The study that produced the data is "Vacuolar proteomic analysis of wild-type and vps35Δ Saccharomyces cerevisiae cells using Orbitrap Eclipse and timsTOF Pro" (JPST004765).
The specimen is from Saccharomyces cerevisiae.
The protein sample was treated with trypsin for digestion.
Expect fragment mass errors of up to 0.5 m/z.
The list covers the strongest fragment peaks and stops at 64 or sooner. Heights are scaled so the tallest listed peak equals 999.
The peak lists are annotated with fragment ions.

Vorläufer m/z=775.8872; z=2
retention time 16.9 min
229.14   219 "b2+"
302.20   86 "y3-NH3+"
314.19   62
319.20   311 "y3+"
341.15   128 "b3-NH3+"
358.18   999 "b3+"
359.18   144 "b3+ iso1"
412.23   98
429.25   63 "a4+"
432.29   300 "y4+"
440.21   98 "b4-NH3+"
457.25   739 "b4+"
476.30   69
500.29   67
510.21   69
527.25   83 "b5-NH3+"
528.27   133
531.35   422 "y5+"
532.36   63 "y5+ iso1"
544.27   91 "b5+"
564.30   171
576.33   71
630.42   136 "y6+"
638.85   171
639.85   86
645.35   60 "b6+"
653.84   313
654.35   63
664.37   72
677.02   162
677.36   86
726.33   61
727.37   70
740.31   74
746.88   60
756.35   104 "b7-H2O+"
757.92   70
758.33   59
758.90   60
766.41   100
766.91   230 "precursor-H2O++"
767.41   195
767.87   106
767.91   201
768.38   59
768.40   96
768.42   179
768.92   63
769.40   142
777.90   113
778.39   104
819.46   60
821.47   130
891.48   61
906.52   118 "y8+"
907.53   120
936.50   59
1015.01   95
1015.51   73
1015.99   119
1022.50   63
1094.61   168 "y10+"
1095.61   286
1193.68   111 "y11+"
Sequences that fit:
1) NNEVSTEFVVIN[Deamidated]GK - strong, 95%
Molecular formula: C67H107N17O25; Theoretical neutral mass: 1549.7624 Da; Error: -1.6 ppm; Backbone bonds with an ion: 9 of 13; Species: Saccharomyces cerevisiae; Order taken from the database: E7-F8, N12-K14